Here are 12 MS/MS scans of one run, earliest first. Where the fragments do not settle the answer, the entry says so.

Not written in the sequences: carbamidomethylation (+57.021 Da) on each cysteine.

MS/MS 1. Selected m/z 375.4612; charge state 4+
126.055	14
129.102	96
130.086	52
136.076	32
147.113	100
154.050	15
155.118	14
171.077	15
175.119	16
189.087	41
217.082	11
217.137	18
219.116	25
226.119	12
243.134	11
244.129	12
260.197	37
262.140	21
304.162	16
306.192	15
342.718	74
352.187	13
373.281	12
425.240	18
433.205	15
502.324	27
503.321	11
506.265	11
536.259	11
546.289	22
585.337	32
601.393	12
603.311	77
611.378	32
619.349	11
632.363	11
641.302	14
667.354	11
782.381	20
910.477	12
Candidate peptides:
#1 ISEGRPNIEDKLK - 90%
Precursor mass error: +0.4 ppm
Matched intensity: 33%
Ion assignments:
129.10	y1-H2O
130.09	y1-NH3
147.11	y1
260.20	y2
503.32	y4
585.34	y10(2+)
632.36	y5

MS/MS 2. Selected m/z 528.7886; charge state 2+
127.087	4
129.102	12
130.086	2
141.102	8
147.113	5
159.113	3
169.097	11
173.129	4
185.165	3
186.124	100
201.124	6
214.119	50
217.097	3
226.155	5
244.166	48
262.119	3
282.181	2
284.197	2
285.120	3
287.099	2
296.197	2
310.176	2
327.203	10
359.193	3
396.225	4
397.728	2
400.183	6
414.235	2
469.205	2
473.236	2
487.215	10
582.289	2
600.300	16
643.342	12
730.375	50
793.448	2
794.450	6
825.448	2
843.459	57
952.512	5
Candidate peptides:
#1 NVISLGNDPK - 99%
Precursor mass error: +1.4 ppm
Matched intensity: 82%
Ion assignments:
129.10	y1-H2O
130.09	y1-NH3
147.11	y1
173.13	int. IS-CO
186.12	a2
201.12	int. IS
214.12	b2
226.16	y2-H2O
244.17	y2
287.10	int. GND
310.18	b3-NH3
327.20	b3
359.19	y3
396.23	b4-H2O
400.18	int. LGND
414.24	b4
473.24	y4
643.34	y6
730.38	y7
825.45	y8-H2O
843.46	y8

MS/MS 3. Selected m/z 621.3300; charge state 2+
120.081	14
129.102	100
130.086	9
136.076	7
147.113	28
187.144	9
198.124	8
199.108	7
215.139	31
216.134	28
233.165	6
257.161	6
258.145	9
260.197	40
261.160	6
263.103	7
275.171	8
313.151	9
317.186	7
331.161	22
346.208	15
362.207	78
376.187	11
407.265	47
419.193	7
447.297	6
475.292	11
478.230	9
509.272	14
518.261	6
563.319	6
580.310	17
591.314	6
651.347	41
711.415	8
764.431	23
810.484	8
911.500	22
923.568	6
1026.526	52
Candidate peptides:
#1 SKDFIAAYAQK - 99%
Precursor mass error: +0.2 ppm
Matched intensity: 65%
Ion assignments:
120.08	imm F
129.10	y1-H2O
130.09	y1-NH3
136.08	imm Y
147.11	y1
198.12	b2-H2O
199.11	b2-NH3
216.13	b2
233.17	int. FI-CO
257.16	y2-H2O
258.15	y2-NH3
261.16	int. FI
263.10	int. DF
275.17	y2
313.15	b3-H2O
331.16	b3
346.21	y3
376.19	int. DFI
478.23	b4
509.27	y4
563.32	a5
580.31	y5
591.31	b5
651.35	y6
764.43	y7
911.50	y8
1026.53	y9

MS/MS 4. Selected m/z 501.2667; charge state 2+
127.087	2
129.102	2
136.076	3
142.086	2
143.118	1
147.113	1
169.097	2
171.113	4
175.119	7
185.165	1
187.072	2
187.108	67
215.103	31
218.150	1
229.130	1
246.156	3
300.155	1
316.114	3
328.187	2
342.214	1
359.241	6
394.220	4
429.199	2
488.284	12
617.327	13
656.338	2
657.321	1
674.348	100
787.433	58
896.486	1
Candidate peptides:
#1 DVIGEELAR - 99%
Precursor mass error: -0.1 ppm
Matched intensity: 95%
Ion assignments:
143.12	int. IG-CO
171.11	int. IG
175.12	y1
187.07	int. GE
187.11	a2
215.10	b2
229.13	y2-NH3
246.16	y2
300.16	int. IGE
316.11	int. GEE
328.19	b3
342.21	y3-NH3
359.24	y3
394.22	y7(2+)
429.20	int. IGEE
488.28	y4
617.33	y5
656.34	y6-H2O
657.32	y6-NH3
674.35	y6
787.43	y7

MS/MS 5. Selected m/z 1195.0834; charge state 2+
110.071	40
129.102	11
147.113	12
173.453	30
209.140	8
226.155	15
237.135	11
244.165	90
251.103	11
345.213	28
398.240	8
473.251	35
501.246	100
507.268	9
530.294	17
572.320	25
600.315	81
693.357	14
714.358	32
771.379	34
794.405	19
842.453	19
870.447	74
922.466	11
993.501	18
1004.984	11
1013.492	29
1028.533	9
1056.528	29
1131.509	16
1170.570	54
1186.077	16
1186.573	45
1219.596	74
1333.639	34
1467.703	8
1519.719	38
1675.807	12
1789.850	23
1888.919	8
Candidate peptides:
#1 SYLHVNGVWNPEAQTYNATPK - 99%
Precursor mass error: +1.0 ppm
Matched intensity: 95%
Ion assignments:
110.07	imm H
129.10	y1-H2O
147.11	y1
209.14	int. HV-CO
226.16	y2-H2O
237.14	int. HV
244.17	y2
251.10	b2
345.21	y3
398.24	y4-H2O
473.25	a4
501.25	b4
530.29	y5
572.32	a5
600.32	b5
693.36	y6
714.36	b6
771.38	b7
794.41	y7
842.45	a8
870.45	b8
922.47	y8
993.50	y9
1004.98	y18-NH3(2+)
1013.49	y18(2+)
1028.53	a9
1056.53	b9
1170.57	b10
1186.08	parent-H2O(2+)
1186.57	parent-NH3(2+)
1219.60	y11
1333.64	y12
1467.70	b13
1519.72	y13
1675.81	y15
1789.85	y16
1888.92	y17

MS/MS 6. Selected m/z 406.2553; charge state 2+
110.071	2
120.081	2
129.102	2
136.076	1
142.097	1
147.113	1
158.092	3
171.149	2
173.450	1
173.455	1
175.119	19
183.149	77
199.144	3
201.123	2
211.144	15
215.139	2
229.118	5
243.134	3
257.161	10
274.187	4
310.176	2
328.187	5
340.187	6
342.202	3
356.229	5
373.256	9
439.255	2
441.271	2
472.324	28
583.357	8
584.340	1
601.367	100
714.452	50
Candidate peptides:
#1 IPVDVIR - 45%
#2 other - 55%
Ion assignments:
158.09	y1-NH3
175.12	y1
183.15	a2
211.14	b2
328.19	int. DVI
583.36	y5-H2O
584.34	y5-NH3
601.37	y5

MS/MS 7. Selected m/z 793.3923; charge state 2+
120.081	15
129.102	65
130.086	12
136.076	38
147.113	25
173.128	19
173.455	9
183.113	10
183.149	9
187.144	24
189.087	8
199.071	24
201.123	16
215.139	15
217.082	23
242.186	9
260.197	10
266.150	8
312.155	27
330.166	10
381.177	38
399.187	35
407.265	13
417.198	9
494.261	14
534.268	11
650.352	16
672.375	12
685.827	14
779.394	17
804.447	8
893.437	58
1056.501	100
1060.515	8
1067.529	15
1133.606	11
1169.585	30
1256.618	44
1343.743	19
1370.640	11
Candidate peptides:
#1 ESLSLYNENEFIK - 99%
Precursor mass error: +1.8 ppm
Matched intensity: 74%
Ion assignments:
120.08	imm F
129.10	y1-H2O
130.09	y1-NH3
136.08	imm Y
147.11	y1
173.13	int. SL-CO
183.11	int. SL-H2O
189.09	a2
199.07	b2-H2O
201.12	int. SL
217.08	b2
242.19	y2-H2O
260.20	y2
312.16	b3-H2O
330.17	b3
399.19	b4-H2O
407.27	y3
417.20	b4
650.35	y5
779.39	y6
893.44	y7
1056.50	y8
1169.59	y9
1256.62	y10

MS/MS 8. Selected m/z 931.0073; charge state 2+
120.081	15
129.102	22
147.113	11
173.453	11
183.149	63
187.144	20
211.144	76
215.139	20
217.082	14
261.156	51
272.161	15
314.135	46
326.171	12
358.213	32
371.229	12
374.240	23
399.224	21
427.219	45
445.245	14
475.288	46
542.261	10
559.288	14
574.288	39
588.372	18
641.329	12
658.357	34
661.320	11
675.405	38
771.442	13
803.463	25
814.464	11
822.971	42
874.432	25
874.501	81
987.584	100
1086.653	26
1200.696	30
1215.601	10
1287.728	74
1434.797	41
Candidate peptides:
#1 TDPLFSNVIAQSLTINK - 99%
Precursor mass error: +0.4 ppm
Matched intensity: 93%
Ion assignments:
120.08	imm F
129.10	y1-H2O
147.11	y1
183.15	int. PL-CO
187.14	int. LT-CO
211.14	int. PL
215.14	int. LT
217.08	b2
261.16	y2
314.14	b3
326.17	int. DPL
358.21	int. PLF
374.24	y3
399.22	a4
427.22	b4
445.25	int. PLFS
475.29	y4
559.29	int. PLFSN
574.29	b5
588.37	y5
658.36	int. PLFSNV
661.32	b6
675.41	y6
803.46	y7
814.46	y15-NH3(2+)
822.97	y15(2+)
874.43	b8
874.50	y8
987.58	y9
1086.65	y10
1200.70	y11
1287.73	y12
1434.80	y13

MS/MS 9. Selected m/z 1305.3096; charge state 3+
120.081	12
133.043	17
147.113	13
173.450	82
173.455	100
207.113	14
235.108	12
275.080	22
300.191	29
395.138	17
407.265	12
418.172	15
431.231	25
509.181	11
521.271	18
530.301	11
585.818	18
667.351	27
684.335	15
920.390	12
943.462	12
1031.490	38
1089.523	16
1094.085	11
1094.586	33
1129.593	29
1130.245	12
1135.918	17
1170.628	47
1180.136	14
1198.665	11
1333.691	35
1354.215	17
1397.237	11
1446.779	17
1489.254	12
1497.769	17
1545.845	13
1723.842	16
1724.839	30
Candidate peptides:
#1 SFCNPNSINSSSLM[+15.9949]GDVTGTGLIVIYPYNKNFFIK - 90%
Precursor mass error: +0.1 ppm
Matched intensity: 37%
Ion assignments:
120.08	imm F
133.04	imm C(cam)
147.11	y1
207.11	a2
235.11	b2
395.14	b3
407.27	y3
509.18	b4
585.82	y9(2+)
667.35	y10(2+)
920.39	b8
1170.63	y9
1180.14	y21(2+)
1333.69	y10
1397.24	y25(2+)
1446.78	y11
1489.25	y27-NH3(2+)
1497.77	y27(2+)
1545.85	y12

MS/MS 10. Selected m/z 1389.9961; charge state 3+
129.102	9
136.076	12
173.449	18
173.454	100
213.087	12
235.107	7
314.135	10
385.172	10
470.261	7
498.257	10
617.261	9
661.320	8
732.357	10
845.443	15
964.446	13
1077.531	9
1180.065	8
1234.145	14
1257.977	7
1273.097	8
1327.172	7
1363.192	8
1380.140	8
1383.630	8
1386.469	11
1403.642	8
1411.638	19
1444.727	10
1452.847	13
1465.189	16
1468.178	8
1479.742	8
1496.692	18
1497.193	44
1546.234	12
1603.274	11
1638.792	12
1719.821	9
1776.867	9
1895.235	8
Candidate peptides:
#1 MTPDTALYALVGIGYEDLSNEQLQNRDSM[+15.9949]FAQYGGGVK - 60%
#2 other - 40%
Ion assignments:
129.10	y1-H2O
136.08	imm Y
314.14	int. TPD
385.17	int. PDTA
498.26	int. PDTAL
617.26	b6
661.32	int. PDTALY
964.45	b9
1077.53	b10
1411.64	y25(2+)
1468.18	y26(2+)
1496.69	y27(2+)
1497.19	y27(2+)+i
1546.23	y28(2+)
1719.82	y31(2+)

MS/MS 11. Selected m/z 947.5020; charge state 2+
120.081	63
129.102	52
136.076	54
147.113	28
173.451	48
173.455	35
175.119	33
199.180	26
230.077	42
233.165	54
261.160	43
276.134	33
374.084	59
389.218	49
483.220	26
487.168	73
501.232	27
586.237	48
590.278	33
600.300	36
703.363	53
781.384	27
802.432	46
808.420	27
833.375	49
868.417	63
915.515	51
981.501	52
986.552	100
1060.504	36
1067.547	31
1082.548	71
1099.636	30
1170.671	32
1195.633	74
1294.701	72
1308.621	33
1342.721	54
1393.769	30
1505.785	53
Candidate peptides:
#1 DNISAVVLTLSDITNYR - 99%
Precursor mass error: +2.7 ppm
Matched intensity: 33%
Ion assignments:
136.08	imm Y
175.12	y1
230.08	b2
483.22	b5-H2O
501.23	b5
600.30	b6
781.38	y6
868.42	y7
981.50	y8
1082.55	y9
1195.63	y10
1294.70	y11
1393.77	y12
Further peaks fit a co-eluting peptide: IFQYGDAIAIVLAENEK/2 at m/z 947.50, with y1 147.11, b2 261.16, b3 389.22, y5 590.28, y6 703.36, y7 802.43, y8 915.52, y9 986.55, y10 1099.64, y11 1170.67, y13 1342.72, y14 1505.79

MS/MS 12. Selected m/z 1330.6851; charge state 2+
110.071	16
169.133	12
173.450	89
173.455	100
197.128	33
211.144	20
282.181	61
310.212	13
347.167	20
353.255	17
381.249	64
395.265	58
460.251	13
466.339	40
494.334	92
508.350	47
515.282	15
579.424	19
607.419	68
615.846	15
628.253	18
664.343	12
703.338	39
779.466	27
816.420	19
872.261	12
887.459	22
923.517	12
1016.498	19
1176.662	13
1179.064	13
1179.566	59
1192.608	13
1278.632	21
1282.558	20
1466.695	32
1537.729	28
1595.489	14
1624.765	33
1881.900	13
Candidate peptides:
#1 VPIALIGDGSLSAGMVYEALNELGDR - 99%
Precursor mass error: +1.1 ppm
Matched intensity: 73%
Ion assignments:
169.13	a2
197.13	b2
211.14	int. PI
282.18	int. PIA
310.21	b3
347.17	y3
353.26	a4
381.25	b4
395.27	int. PIAL
460.25	y4
466.34	a5
494.33	b5
508.35	int. PIALI
579.42	a6
607.42	b6
703.34	y6
779.47	b8
816.42	y7
887.46	y8
923.52	b10
1016.50	y9
1176.66	b13-H2O
1179.57	y10
1278.63	y11
1466.70	y13
1537.73	y14
1624.77	y15
1881.90	y18

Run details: Species in the dataset: Sulfurospirillum multivorans and Sulfurospirillum cavolei NBRC 109482. Enzyme: trypsin. Tandem mass spectra were obtained on Orbitrap Fusion by means of HCD fragmentation.